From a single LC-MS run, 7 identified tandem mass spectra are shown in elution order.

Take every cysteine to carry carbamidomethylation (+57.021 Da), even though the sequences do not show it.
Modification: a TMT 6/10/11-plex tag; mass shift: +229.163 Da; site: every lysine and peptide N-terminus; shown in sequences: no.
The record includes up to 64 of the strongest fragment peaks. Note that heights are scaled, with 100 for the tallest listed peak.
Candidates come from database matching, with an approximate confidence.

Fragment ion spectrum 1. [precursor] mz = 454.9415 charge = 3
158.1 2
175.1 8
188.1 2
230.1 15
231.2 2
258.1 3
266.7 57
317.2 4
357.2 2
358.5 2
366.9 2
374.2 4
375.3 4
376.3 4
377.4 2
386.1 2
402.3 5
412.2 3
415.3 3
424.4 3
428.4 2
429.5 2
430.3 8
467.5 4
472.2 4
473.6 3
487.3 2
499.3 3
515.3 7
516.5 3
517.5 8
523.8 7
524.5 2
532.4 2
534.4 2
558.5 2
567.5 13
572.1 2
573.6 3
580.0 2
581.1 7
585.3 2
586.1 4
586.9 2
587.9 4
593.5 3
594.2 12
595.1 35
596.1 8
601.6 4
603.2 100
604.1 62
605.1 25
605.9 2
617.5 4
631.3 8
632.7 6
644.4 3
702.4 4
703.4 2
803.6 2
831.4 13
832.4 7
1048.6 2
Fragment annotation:
m/z 175.1: y1
m/z 532.4: y2
m/z 266.7: y2++
m/z 523.8: y7++
m/z 317.2: b1
m/z 430.3: b2
m/z 631.3: b4
m/z 702.4: b5
m/z 831.4: b6
m/z 595.1: b7++
m/z 644.4: y3-NH3
m/z 412.2: b2-H2O
m/z 499.3: b3-H2O
m/z 402.3: a2
m/z 703.4: b5 isotope
m/z 832.4: b6 isotope
Candidate: SISNAEKR
Confidence in the match: 99%

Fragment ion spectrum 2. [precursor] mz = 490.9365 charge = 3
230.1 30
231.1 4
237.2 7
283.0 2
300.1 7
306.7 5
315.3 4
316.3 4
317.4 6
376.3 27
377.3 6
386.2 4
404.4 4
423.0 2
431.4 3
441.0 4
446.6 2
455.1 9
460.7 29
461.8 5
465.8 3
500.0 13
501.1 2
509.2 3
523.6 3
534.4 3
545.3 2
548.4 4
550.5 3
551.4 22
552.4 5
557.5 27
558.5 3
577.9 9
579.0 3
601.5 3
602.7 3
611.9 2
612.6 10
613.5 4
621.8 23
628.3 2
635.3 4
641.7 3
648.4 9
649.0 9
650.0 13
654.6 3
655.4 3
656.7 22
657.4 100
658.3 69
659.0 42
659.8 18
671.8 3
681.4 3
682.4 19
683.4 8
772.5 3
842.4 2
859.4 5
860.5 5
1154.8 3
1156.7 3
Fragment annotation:
m/z 376.3: y1
m/z 460.7: y5++
m/z 1154.8: y7
m/z 577.9: y7++
m/z 317.4: b1
m/z 404.4: b2
m/z 551.4: b3
m/z 682.4: b4
m/z 842.4: b5
m/z 500.0: b6++
m/z 548.4: b7++
m/z 612.6: y3-NH3
m/z 377.3: y1 isotope
m/z 552.4: b3 isotope
m/z 613.5: y3-NH3 isotope
m/z 683.4: b4 isotope
Candidate: SSFMCRPK
Confidence in the match: 99%

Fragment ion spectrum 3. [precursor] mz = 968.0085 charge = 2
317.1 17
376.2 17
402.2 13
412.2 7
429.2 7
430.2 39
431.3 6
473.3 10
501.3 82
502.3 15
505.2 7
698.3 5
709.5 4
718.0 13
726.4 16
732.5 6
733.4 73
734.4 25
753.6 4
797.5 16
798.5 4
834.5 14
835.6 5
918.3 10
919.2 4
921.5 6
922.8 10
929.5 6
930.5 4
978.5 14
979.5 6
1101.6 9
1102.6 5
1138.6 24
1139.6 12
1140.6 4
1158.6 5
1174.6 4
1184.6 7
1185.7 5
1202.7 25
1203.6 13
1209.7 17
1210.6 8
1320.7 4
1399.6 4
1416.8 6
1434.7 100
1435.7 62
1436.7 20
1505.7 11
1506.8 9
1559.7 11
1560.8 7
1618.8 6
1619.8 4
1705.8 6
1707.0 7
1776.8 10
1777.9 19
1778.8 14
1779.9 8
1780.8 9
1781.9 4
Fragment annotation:
m/z 376.2: y1
m/z 505.2: y2
m/z 733.4: y4
m/z 834.5: y5
m/z 921.5: y6
m/z 978.5: y7
m/z 1138.6: y8
m/z 1209.7: y9
m/z 1434.7: y11
m/z 718.0: y11++
m/z 1505.7: y12
m/z 753.6: y12++
m/z 1618.8: y13
m/z 317.1: b1
m/z 430.2: b2
m/z 501.3: b3
m/z 726.4: b5
m/z 797.5: b6
m/z 1101.6: b9
m/z 1202.7: b10
m/z 1559.7: b13
m/z 1320.7: y10-NH3
m/z 1416.8: y11-H2O
m/z 412.2: b2-H2O
m/z 709.5: b5-NH3
m/z 1184.6: b10-H2O
m/z 402.2: a2
m/z 473.3: a3
m/z 698.3: a5
m/z 929.5: a7
m/z 1174.6: a10
m/z 431.3: b2 isotope
m/z 502.3: b3 isotope
m/z 734.4: y4 isotope
m/z 798.5: b6 isotope
m/z 835.6: y5 isotope
m/z 979.5: y7 isotope
m/z 1102.6: b9 isotope
m/z 1139.6: y8 isotope
m/z 1203.6: b10 isotope
m/z 1210.6: y9 isotope
m/z 1435.7: y11 isotope
m/z 1506.8: y12 isotope
m/z 1560.8: b13 isotope
m/z 1619.8: y13 isotope
Candidate: SLAPQACGSTPMEK
Confidence in the match: 99%

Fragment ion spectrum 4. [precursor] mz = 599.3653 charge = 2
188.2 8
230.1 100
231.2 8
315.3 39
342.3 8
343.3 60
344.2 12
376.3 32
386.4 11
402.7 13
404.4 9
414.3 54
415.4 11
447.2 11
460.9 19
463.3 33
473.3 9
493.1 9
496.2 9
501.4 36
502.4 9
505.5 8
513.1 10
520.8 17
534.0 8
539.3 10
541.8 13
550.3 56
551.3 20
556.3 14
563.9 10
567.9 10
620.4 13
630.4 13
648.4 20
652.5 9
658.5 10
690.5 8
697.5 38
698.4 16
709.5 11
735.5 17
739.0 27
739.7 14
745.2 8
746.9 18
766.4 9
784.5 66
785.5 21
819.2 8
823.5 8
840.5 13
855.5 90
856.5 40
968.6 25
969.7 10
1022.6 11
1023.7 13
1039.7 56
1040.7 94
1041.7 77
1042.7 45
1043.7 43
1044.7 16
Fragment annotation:
m/z 376.3: y1
m/z 463.3: y2
m/z 550.3: y3
m/z 697.5: y4
m/z 784.5: y5
m/z 855.5: y6
m/z 343.3: b1
m/z 414.3: b2
m/z 501.4: b3
m/z 648.4: b4
m/z 735.5: b5
m/z 766.4: y5-H2O
m/z 630.4: b4-H2O
m/z 315.3: a1
m/z 386.4: a2
m/z 473.3: a3
m/z 620.4: a4
m/z 415.4: b2 isotope
m/z 502.4: b3 isotope
m/z 551.3: y3 isotope
m/z 698.4: y4 isotope
m/z 785.5: y5 isotope
m/z 856.5: y6 isotope
Candidate: LASFSSK
Confidence in the match: 90%
Not ruled out: IASFSSK (prob. 5%)
The sequence fits with Ile and with Leu.

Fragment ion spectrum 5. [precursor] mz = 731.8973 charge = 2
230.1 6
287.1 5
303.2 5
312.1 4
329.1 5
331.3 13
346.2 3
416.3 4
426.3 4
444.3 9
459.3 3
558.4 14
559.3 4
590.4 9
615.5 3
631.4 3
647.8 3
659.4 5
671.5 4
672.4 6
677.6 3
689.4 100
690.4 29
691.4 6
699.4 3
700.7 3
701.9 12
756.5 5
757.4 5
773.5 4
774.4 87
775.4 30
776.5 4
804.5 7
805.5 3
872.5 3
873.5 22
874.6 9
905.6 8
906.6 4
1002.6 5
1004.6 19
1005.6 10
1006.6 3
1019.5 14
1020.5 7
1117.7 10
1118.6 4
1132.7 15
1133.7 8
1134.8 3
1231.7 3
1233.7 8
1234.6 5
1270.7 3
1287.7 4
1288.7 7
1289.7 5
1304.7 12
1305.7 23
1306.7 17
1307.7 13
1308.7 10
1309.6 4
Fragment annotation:
m/z 346.2: y3
m/z 459.3: y4
m/z 590.4: y5
m/z 689.4: y6
m/z 804.5: y7
m/z 905.6: y8
m/z 1019.5: y9
m/z 1132.7: y10
m/z 331.3: b1
m/z 444.3: b2
m/z 558.4: b3
m/z 659.4: b4
m/z 774.4: b5
m/z 873.5: b6
m/z 1004.6: b7
m/z 1117.7: b8
m/z 1231.7: b9
m/z 1288.7: b10
m/z 329.1: y3-NH3
m/z 672.4: y6-NH3
m/z 1002.6: y9-NH3
m/z 426.3: b2-H2O
m/z 756.5: b5-H2O
m/z 757.4: b5-NH3
m/z 1270.7: b10-H2O
m/z 303.2: a1
m/z 416.3: a2
m/z 631.4: a4
m/z 559.3: b3 isotope
m/z 690.4: y6 isotope
m/z 775.4: b5 isotope
m/z 805.5: y7 isotope
m/z 874.6: b6 isotope
m/z 906.6: y8 isotope
m/z 1005.6: b7 isotope
m/z 1020.5: y9 isotope
m/z 1118.6: b8 isotope
m/z 1133.7: y10 isotope
m/z 1289.7: b10 isotope
Candidate: TLNTDVMINGR
Confidence in the match: 99%

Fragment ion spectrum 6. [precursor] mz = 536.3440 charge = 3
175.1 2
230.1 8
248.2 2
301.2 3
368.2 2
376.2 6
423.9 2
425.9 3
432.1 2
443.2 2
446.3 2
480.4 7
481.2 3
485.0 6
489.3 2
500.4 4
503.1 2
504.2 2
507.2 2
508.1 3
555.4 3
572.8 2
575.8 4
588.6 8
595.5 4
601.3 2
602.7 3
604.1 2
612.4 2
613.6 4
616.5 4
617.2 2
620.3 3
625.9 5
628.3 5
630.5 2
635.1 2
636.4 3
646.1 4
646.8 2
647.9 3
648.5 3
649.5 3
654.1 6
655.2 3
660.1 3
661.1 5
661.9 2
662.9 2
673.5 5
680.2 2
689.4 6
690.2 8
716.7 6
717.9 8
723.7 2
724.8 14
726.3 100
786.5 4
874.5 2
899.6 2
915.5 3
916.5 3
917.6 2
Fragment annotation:
m/z 376.2: y1
m/z 480.4: y4++
m/z 654.1: y7++
m/z 301.2: b1
m/z 432.1: b2
m/z 648.5: b4
m/z 874.5: b6
m/z 616.5: b7++
Candidate: AMSELLKK
Confidence in the match: 90%

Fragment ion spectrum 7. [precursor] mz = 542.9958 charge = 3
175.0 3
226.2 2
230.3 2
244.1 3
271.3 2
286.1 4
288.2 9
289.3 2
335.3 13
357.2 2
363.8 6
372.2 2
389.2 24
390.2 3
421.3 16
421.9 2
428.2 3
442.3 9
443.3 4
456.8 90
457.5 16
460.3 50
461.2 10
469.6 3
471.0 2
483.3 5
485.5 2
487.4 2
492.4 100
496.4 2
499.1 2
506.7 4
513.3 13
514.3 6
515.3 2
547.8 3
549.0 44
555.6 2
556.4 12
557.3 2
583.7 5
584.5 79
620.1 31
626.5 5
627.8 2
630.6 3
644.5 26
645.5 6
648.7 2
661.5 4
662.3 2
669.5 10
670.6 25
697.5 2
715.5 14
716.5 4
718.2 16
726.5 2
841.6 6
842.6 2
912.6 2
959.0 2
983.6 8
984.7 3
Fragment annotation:
m/z 288.2: y2
m/z 389.2: y3
m/z 460.3: y4
m/z 644.5: y6
m/z 715.5: y7
m/z 556.4: b4
m/z 669.5: b5
m/z 335.3: b5++
m/z 726.5: b6
m/z 841.6: b7
m/z 421.3: b7++
m/z 912.6: b8
m/z 456.8: b8++
m/z 983.6: b9
m/z 492.4: b9++
m/z 549.0: b10++
m/z 584.5: b11++
m/z 620.1: b12++
m/z 670.6: b13++
m/z 513.3: y5-H2O
m/z 626.5: y6-H2O
m/z 483.3: b9-H2O++
m/z 661.5: b13-H2O++
m/z 718.2: b14-H2O++
m/z 442.3: y4-H2O or y9-H2O++
m/z 390.2: y3 isotope
m/z 461.2: y4 isotope
m/z 514.3: y5-H2O isotope
m/z 557.3: b4 isotope
m/z 645.5: y6 isotope
m/z 716.5: y7 isotope
m/z 842.6: b7 isotope
m/z 984.7: b9 isotope
Candidate: ALAALGDAALAATLR
Confidence in the match: 99%

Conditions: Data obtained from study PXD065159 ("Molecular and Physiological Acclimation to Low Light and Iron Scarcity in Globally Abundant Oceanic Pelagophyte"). Species sampled: Pelagomonas calceolata. The study examines how the marine pelagophyte Pelagomonas calceolata acclimates to combined iron and light limitation. Cultures grown at high or low light and iron replete, deplete, or iron-resupplied were sampled at day and night for TMT-labelled proteomics, pooled into five TMT 10-plex sets with internal reference channels and fractionated by high-pH chromatography. Cell pellets lysed, proteins reduced, alkylated, trypsin digested, C18 desalted, TMT10plex labelled with pooled reference channels, five sets fractionated by high-pH C18 and analysed on an LTQ Orbitrap Velos. Sample conditions: strain: CCMP1756; material: cells; medium: Aquil synthetic seawater; mixed conditions: iron replete, deplete and resupply at high and low light, day and night, plus pooled reference; fraction: 9. The proteins underwent trypsin digestion. Instrument = LTQ Orbitrap Velos; fragmentation = CID. Fragments were measured at unit resolution, so match them within 0.5 m/z.